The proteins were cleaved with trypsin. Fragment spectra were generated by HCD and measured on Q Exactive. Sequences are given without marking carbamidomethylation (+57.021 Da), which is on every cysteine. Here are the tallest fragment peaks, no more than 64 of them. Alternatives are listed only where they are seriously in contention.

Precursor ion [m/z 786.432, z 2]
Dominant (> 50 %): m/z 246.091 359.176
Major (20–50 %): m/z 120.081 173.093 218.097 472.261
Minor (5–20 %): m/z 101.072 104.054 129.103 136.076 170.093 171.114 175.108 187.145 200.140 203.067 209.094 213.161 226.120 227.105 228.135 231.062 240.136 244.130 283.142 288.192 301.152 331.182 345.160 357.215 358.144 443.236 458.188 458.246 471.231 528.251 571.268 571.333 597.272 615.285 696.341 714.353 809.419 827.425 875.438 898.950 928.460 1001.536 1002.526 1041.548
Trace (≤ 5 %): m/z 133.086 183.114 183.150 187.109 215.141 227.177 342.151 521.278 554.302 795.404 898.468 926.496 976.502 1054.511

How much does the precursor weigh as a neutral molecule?
1570.849 Da, where the mass equals 2 times (m/z − 1.00728).

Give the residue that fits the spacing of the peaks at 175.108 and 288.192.
The residue matching the gap of 113.084 is leucine or isoleucine (L/I), residue mass 113.084.

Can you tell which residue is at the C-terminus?
Valine (V).

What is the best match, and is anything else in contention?
NMIIVPEMIGSVIGV
Estimated confidence: 0.99

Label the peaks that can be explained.
175.108,y2
288.192,y3
1001.536,y10
246.091,b2
359.176,b3
472.261,b4
571.333,b5
928.460,b8
1041.548,b9
342.151,b3-NH3
554.302,b5-NH3
218.097,a2
331.182,a3
226.120,internal GSV-H2O
244.130,internal GSV
357.215,internal IGSV
358.144,internal PEM
471.231,internal PEMI
528.251,internal PEMIG
615.285,internal PEMIGS
104.054,imm M

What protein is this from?
40S ribosomal protein S15 (Mp_3g15000, A0AAF6B0Y3), residues 148 to 162; the same sequence is also encoded elsewhere (other genes: 1).

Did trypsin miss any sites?
Missed sites: 0.

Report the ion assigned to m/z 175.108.
For m/z 175.108, the assignment is y2: the last 2 residues (GV), charge 1+.